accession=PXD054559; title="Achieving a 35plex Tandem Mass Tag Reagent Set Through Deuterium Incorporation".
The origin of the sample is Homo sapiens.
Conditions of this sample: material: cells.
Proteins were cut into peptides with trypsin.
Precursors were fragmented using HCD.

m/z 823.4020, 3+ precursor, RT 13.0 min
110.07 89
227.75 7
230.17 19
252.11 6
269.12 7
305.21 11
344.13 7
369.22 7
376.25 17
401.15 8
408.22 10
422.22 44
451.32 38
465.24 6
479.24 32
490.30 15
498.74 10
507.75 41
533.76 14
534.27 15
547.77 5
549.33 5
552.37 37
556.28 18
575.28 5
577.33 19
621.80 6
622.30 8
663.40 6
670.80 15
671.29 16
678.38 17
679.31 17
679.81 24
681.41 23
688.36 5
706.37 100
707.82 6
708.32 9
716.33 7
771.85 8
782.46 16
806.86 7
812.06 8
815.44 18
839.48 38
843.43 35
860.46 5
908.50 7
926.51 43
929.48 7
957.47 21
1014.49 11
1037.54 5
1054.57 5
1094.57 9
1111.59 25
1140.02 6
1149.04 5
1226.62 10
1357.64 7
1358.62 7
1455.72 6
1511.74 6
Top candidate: (+304.21)-ANSEHNGPMDGQSGTETK(+304.21)
Est. probability: 99%
Next best: -
Modified residues: a TMTpro tag on the N-terminus and a TMTpro tag on K18
Elemental formula: C88[13C]14H164N26[15N]4O38S
Monoisotopic mass: 2467.1895 Da
Precursor error: -2.1 ppm
Share of listed intensity explained: 85%
Bonds covered: 17 of 17
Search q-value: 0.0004
Source protein: Heat shock 70 kDa protein 4L (HSPA4L, O95757)
Location: 802-819
Taxon: Homo sapiens
Observed mass: 2467.184 Da
Order taken from the database: none
Ion assignments:
110.07 → H immonium
252.11 → int HN
269.12 → int NGP
305.21 → tag ion
344.13 → int PMD
376.25 → b1
401.15 → int GPMD
422.22 → b5(2+)
451.32 → y1
479.24 → b6(2+)
490.30 → b2
498.74 → b7-H2O(2+)
507.75 → b7(2+)
547.77 → b8-NH3(2+)
549.33 → a3
552.37 → y2
556.28 → b8(2+)
577.33 → b3
621.80 → b9(2+)
622.30 → b9(2+) isotope
663.40 → y3-H2O
670.80 → b10-NH3(2+)
678.38 → a4
679.31 → b10(2+)
679.81 → b10(2+) isotope
681.41 → y3
688.36 → b4-H2O
706.37 → b4
707.82 → b11(2+)
708.32 → b11(2+) isotope
771.85 → b12(2+)
782.46 → y4
815.44 → a5
839.48 → y5
843.43 → b5
908.50 → y6-H2O
926.51 → y6
929.48 → a6
957.47 → b6
1014.49 → b7
1037.54 → y7-NH3
1054.57 → y7
1111.59 → y8
1226.62 → y9
1511.74 → y12